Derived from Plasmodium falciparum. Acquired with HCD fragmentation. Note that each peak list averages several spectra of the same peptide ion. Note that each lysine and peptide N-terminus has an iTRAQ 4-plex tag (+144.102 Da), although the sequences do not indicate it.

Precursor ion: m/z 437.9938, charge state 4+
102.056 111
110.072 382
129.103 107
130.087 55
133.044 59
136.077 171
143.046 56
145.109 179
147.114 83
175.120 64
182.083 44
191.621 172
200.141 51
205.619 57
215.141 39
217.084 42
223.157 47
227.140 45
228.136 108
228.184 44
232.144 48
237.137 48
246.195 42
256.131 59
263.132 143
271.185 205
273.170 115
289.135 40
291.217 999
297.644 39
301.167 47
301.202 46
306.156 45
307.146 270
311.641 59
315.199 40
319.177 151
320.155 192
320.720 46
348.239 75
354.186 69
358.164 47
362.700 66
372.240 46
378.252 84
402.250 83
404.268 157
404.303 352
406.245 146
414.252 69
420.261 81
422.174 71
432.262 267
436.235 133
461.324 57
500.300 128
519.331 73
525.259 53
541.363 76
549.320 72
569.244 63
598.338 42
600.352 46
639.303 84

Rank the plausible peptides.
QHDNIIEDVHIK (99%)

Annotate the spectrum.
y1	291.217
y2	404.303
y3	541.363
y3 2+	271.185
y4 2+	320.720
b1	273.170
b2 2+	205.619
b3	525.259
b3 2+	263.132
b4	639.303
b4 2+	320.155
b4-NH3 2+	311.641
IED internal	358.164
immonium E	102.056
immonium H	110.072
intact tag	145.109

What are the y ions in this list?
y1, y2, y3 and y4.

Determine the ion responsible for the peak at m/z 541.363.
The peak at m/z 541.363 is assigned to y3, which represents the last 3 residues (HIK), charge 1+.

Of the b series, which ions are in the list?
b1, b2, b3 and b4.